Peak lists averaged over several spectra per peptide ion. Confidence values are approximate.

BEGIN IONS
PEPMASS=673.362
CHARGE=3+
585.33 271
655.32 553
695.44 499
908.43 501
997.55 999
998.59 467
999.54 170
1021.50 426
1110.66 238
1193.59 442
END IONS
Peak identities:
  585.33 y5
  997.55 y9
  1110.66 y10
  908.43 b8
  1021.50 b9
  695.44 y6-18
  998.59 y9 13C
Best hit: Q(-17.03)PFSNTHLINGIQPN(+0.98)LLK - low; Q(-17.03)PFSNTHLIN(+0.98)GIQPNLLK - very low
Localization is not certain.

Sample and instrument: The sample originates from Escherichia coli. The fragmentation method was HCD. Fragment tolerance: 0.5 m/z.